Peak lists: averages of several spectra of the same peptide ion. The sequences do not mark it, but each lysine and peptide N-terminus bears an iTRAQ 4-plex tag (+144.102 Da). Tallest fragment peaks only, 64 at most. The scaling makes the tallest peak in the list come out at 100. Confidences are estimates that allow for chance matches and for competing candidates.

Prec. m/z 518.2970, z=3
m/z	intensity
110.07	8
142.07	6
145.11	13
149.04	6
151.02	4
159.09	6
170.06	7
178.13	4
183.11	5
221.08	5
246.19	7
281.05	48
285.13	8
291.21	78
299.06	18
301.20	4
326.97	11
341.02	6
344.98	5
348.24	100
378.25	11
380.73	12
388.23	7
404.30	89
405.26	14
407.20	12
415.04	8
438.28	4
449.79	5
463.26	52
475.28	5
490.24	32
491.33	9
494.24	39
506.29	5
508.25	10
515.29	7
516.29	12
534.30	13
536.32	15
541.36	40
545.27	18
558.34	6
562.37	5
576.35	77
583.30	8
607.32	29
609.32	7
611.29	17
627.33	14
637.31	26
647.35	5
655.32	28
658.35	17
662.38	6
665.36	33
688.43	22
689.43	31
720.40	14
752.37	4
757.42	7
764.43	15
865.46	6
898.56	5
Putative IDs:
* FDTFPIFHLK [very strong, 99%]
Modified residues: only the fixed ones | Order not fixed by the main ion series: F1-D2
Fragment assignments:
110.07	8	H immonium
142.07	6	?
145.11	13	whole tag
149.04	6	?
151.02	4	?
159.09	6	?
170.06	7	?
178.13	4	?
183.11	5	?
221.08	5	?
246.19	7	?
281.05	48	?
285.13	8	?
291.21	78	y1
299.06	18	?
301.20	4	?
326.97	11	?
341.02	6	?
344.98	5	?
348.24	100	?
378.25	11	?
380.73	12	?
388.23	7	?
404.30	89	y2
405.26	14	?
407.20	12	b2
415.04	8	?
438.28	4	?
449.79	5	y6++
463.26	52	?
475.28	5	?
490.24	32	b3-H2O
491.33	9	?
494.24	39	?
506.29	5	?
508.25	10	b3
515.29	7	?
516.29	12	?
534.30	13	?
536.32	15	?
541.36	40	y3
545.27	18	?
558.34	6	?
562.37	5	?
576.35	77	?
583.30	8	?
607.32	29	?
609.32	7	?
611.29	17	?
627.33	14	a4
637.31	26	b4-H2O
647.35	5	?
655.32	28	b4
658.35	17	?
662.38	6	?
665.36	33	?
688.43	22	y4
689.43	31	?
720.40	14	?
752.37	4	b5
757.42	7	?
764.43	15	?
865.46	6	b6
898.56	5	y6

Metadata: The material is from Plasmodium falciparum. These are HCD spectra.